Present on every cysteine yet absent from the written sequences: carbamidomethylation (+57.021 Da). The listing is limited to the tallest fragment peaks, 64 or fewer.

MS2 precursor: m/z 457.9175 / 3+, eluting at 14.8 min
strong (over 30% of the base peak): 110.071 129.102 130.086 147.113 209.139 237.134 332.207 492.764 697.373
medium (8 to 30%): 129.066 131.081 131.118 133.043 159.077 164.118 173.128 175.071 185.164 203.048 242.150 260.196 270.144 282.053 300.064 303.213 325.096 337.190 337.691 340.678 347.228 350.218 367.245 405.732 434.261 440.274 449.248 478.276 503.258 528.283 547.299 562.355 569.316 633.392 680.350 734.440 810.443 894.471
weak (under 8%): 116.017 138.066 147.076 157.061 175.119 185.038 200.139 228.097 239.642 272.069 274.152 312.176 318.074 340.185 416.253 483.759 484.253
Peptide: HVLQCTAKSSLK - 0.99
Modified residues: only the fixed ones
Formula: C58H102N18O18S
Calculated mass: 1370.7340 Da
Error: -2.4 ppm
Explained intensity: 57%
Bond coverage: 10 of 11
Neutral mass: 1370.731 Da
Labelled peaks: imm(H) 110.071, y1-H2O+ 129.102, y1-NH3+ 130.086, imm(C(cam)) 133.043, SS-CO internal 147.076, y1+ 147.113, SS-H2O internal 157.061, SS internal 175.071, AK internal 200.139, a2+ 209.139, b2+ 237.134, b4++ 239.642, LQ internal 242.150, y2+ 260.196, b3-H2O+ 332.207, y3+ 347.228, b3+ 350.218, y4-H2O+ 416.253, y4+ 434.261, b4+ 478.276, y9-NH3++ 503.258, y5+ 562.355, y6+ 633.392, y7+ 734.440, y8+ 894.471

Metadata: Fragmentation | HCD. The sample consists of synthetic peptides.